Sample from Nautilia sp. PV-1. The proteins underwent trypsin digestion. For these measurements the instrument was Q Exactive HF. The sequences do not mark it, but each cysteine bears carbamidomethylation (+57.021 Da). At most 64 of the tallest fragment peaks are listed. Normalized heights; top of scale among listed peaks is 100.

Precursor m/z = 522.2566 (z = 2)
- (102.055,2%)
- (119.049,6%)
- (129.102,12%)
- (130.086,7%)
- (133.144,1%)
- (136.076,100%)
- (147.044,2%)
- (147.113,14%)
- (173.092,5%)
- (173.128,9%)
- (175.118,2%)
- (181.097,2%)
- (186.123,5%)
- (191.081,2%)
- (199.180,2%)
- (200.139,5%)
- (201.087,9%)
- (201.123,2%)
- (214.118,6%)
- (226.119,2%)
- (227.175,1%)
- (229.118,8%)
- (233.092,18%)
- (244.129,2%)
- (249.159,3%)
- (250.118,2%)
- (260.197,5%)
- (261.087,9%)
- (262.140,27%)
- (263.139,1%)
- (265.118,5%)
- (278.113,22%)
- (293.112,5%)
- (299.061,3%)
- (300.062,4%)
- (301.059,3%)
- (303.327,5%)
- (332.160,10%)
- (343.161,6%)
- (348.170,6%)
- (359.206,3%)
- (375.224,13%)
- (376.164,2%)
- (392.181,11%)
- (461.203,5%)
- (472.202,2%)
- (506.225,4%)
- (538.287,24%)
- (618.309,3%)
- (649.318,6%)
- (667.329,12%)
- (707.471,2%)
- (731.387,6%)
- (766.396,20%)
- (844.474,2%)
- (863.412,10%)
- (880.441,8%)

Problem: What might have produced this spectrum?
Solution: YNVEYIDK (prob. 99%)

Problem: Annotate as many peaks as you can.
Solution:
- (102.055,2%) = imm(E)
- (119.049,6%) = none
- (129.102,12%) = y1-H2O
- (130.086,7%) = y1-NH3
- (133.144,1%) = none
- (136.076,100%) = imm(Y)
- (147.044,2%) = none
- (147.113,14%) = y1
- (173.092,5%) = none
- (173.128,9%) = none
- (175.118,2%) = none
- (181.097,2%) = none
- (186.123,5%) = int(NV-CO)
- (191.081,2%) = none
- (199.180,2%) = none
- (200.139,5%) = none
- (201.087,9%) = none
- (201.123,2%) = int(VE-CO)
- (214.118,6%) = int(NV)
- (226.119,2%) = none
- (227.175,1%) = none
- (229.118,8%) = int(VE)
- (233.092,18%) = none
- (244.129,2%) = y2-H2O
- (249.159,3%) = none
- (250.118,2%) = a2
- (260.197,5%) = none
- (261.087,9%) = b2-NH3
- (262.140,27%) = y2
- (263.139,1%) = none
- (265.118,5%) = int(EY-CO)
- (278.113,22%) = b2
- (293.112,5%) = int(EY)
- (299.061,3%) = none
- (300.062,4%) = none
- (301.059,3%) = none
- (303.327,5%) = none
- (332.160,10%) = none
- (343.161,6%) = int(NVE)
- (348.170,6%) = none
- (359.206,3%) = none
- (375.224,13%) = y3
- (376.164,2%) = none
- (392.181,11%) = int(VEY)
- (461.203,5%) = none
- (472.202,2%) = none
- (506.225,4%) = b4
- (538.287,24%) = y4
- (618.309,3%) = none
- (649.318,6%) = y5-H2O
- (667.329,12%) = y5
- (707.471,2%) = none
- (731.387,6%) = none
- (766.396,20%) = y6
- (844.474,2%) = none
- (863.412,10%) = y7-NH3
- (880.441,8%) = y7

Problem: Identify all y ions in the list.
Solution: y1, y2, y3, y4, y5, y6 and y7.

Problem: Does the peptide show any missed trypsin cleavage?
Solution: Count: 0.

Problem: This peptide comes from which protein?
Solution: Fibronectin, type III (NAMH_0516, B9L8H6, Nautilia profundicola), residues 176 to 183.